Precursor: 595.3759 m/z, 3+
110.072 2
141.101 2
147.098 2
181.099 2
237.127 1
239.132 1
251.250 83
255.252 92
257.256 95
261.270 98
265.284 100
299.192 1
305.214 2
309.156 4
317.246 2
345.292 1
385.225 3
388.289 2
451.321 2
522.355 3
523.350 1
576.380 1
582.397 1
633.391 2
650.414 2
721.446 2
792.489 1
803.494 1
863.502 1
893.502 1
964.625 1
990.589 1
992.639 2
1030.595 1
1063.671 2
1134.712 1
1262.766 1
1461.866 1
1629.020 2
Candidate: (tmtpro)-K(tmtpro)GPTAAQAK(tmtpro)
How sure: 90%
Modified residues: a TMTpro tag on the N-terminus, a TMTpro tag on K1 and a TMTpro tag on K9; Molecular formula: C61[13C]21H141N15[15N]6O21; Precursor mass error: -4.4 ppm; Backbone bonds with an ion: 6 of 8; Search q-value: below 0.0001; Residues the ladder does not order: K1-G2, P3-T4
Fragment annotation:
305.214 intact tag
451.321 y1
522.355 y2
633.391 y3-NH3
650.414 y3
721.446 y4
792.489 y5
990.589 y7
992.639 b4
1030.595 y8-NH3
1063.671 b5
1134.712 b6
1262.766 b7

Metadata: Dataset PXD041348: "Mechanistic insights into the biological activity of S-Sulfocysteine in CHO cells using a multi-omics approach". The sample originates from Cricetulus griseus. Sample details: run type: fraction series; strain: CHO-K1 GS; material: cells; extract: tryptic peptides, high pH reversed-phase fraction; fraction: fraction 4. The protein sample was treated with trypsin for digestion. The instrument was timsTOF Pro.